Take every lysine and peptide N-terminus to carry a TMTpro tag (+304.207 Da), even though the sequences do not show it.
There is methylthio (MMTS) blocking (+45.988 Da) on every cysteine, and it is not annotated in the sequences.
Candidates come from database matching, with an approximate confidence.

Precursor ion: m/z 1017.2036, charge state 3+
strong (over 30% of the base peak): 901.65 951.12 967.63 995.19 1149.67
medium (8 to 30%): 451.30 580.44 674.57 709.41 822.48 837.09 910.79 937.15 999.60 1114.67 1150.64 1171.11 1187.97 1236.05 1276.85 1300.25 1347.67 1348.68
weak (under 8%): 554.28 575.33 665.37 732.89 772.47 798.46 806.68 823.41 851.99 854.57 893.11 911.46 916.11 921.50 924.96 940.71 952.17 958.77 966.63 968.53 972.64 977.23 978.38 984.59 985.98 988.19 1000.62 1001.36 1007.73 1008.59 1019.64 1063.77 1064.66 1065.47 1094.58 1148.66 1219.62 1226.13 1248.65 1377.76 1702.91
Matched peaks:
- 451.30: y1 +K
- 580.44: y2 +E
- 709.41: y3 +E
- 822.48: y4 +L
- 921.50: y5 +V
- 1149.67: y7 +MP
- 575.33: y7++
- 1248.65: y8 +V
- 1377.76: y9 +E
- 1702.91: y12 +PVE
- 851.99: y12++
- 916.11: y13++ +Q
- 798.46: b4
- 1219.62: b7 +YEE
- 1347.67: b8 +Q
- 674.57: b8++
- 772.47: b10++ +PV
- 837.09: b11++ +E
- 901.65: b12++ +E
- 951.12: b13++ +V
- 1114.67: b16++ +MPV
- 1171.11: b17++ +L
- 1236.05: b18++ +E
- 1300.25: b19++ +E
- 823.41: y4 iso1
- 1150.64: y7 iso1
- 1348.68: b8 iso1
Possible sequences:
1. VWAHYEEQPVEEVMPVLEEK: 0.99
Cleavages seen: 12 of 19 | From protein: Staphylococcal nuclease domain-containing protein 1 (SND1, Q7KZF4) | Position in protein: 657-676 | Taxon: Homo sapiens | Stretches of unproven order: V1-H4, Y5-E7, P9-V10, M14-P15

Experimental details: Sample from Homo sapiens. The sample: strain: neuroblastoma cell line expressing inducible ALK-BirA*; material: cells; extract: streptavidin pull-down of biotinylated proteins. Proteolytic enzyme: trypsin. Setup: Orbitrap Fusion Lumos, CID. The fragment scans are low resolution (about ±0.5 m/z).